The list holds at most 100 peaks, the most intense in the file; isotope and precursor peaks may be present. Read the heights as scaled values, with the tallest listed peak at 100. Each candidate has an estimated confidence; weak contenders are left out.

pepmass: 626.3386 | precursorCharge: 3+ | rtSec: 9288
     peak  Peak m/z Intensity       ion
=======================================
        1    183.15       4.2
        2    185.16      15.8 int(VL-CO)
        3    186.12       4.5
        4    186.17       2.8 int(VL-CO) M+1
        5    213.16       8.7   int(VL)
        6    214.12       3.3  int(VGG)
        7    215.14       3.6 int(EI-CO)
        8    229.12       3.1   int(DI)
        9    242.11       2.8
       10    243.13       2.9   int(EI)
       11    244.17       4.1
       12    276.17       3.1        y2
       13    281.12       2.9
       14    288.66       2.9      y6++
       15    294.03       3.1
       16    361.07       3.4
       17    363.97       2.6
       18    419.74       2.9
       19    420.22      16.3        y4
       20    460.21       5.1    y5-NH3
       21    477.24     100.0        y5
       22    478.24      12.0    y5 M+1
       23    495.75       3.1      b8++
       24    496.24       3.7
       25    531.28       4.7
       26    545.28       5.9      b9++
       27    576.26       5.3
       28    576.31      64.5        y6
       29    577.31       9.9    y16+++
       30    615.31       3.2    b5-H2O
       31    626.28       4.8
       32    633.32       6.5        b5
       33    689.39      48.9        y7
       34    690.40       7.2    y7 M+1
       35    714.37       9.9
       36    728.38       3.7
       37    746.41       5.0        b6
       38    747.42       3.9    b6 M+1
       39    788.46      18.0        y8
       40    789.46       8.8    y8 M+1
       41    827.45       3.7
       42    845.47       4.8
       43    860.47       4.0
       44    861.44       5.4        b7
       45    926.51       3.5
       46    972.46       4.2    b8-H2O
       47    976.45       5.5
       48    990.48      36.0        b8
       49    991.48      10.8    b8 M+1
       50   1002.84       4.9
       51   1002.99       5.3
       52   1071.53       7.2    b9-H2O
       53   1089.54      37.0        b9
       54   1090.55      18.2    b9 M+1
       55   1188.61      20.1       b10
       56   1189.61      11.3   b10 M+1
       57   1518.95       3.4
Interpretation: FDIKEIDEVVLVGGSTR
Match confidence: 99%
Modified residues: none | Monoisotopic mass: 1875.9942 Da | Precursor mass error: -0.1 ppm | Bonds covered: 11 of 16 | Organism: Chlorobaculum tepidum | Order not shown by the fragments: D2-E5, G14-S15, T16-R17

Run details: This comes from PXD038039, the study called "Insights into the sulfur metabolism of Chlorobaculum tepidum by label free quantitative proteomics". Sample from Chlorobaculum tepidum TLS. Conditions of this sample: material: whole cell lysate; time: 40 hours post incubation. Enzyme: trypsin. MS2 fragmentation method: HCD.